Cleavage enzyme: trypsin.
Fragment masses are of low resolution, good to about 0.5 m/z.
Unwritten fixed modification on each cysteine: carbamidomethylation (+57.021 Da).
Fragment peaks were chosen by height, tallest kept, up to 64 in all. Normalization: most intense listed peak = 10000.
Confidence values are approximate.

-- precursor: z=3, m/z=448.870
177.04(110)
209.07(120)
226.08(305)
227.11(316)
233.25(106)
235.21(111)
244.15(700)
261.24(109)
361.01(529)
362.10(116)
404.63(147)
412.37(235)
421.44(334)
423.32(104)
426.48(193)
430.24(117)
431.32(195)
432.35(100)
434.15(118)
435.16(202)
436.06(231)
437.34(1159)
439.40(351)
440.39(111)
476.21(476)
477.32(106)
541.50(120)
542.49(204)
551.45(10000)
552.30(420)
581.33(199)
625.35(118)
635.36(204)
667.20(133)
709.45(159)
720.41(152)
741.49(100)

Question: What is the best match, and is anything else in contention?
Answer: DQPHFPFDEGR
Conf.: 99%

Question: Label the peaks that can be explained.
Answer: b2-H2O at 226.08 | b2-NH3 at 227.11 | b2 at 244.15 | y6++ at 361.01 | b7++ at 435.16 | y4 at 476.21 | y4 isotope at 477.32 | y9-H2O++ at 542.49 | y9++ at 551.45

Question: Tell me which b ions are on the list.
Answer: b2 and b7.

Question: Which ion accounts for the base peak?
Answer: That's y9++ at m/z 551.45, in other words the last 9 residues (PHFPFDEGR), charge 2+.

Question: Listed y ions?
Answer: y4, y6 and y9.

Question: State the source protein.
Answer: Galectin domain-containing protein (A0A8W8I6M7), residues 83 to 93 (not unique: other genes encoding it, 3).